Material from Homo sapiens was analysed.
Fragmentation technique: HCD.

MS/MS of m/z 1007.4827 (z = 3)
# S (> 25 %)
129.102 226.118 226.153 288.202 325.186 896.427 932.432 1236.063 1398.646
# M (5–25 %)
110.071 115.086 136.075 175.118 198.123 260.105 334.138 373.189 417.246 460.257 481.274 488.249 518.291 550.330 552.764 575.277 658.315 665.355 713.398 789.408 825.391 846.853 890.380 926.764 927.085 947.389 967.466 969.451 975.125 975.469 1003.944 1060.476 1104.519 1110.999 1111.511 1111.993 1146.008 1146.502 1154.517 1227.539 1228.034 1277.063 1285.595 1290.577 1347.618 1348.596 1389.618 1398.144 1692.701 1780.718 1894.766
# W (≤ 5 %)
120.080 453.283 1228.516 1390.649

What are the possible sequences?
PKPQVYSTLLNSGC[Carbamidomethyl]QGGEHAAC[Carbamidomethyl]FTELR (99%)

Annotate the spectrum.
[(110.071, "immonium H"), (120.080, "immonium F"), (136.075, "immonium Y"), (175.118, "y1"), (198.123, "internal-PQ-28"), (226.118, "internal-PQ"), (226.153, "b2"), (288.202, "y2"), (325.186, "internal-PQV"), (417.246, "y3"), (453.283, "internal-KPQV"), (488.249, "internal-PQVY"), (518.291, "y4"), (550.330, "b5"), (552.764, "y9(2+)"), (575.277, "internal-PQVYS"), (665.355, "y5"), (713.398, "b6"), (825.391, "y6"), (846.853, "y15(2+)"), (890.380, "y16(2+)"), (896.427, "y7"), (932.432, "y25(3+)"), (947.389, "y17(2+)"), (967.466, "y8"), (975.125, "y26(3+)"), (1003.944, "y18(2+)"), (1060.476, "y19(2+)"), (1104.519, "y9"), (1110.999, "y20(2+)"), (1146.008, "y21-17(2+)"), (1146.502, "y21-17(2+) isotope"), (1154.517, "y21(2+)"), (1227.539, "y22-17(2+)"), (1228.034, "y22-17(2+) isotope"), (1236.063, "y22(2+)"), (1277.063, "y23-17(2+)"), (1285.595, "y23(2+)"), (1290.577, "y11"), (1347.618, "y12"), (1389.618, "y25-17(2+)"), (1398.144, "y25(2+)"), (1398.646, "y25(2+) isotope"), (1692.701, "y15")]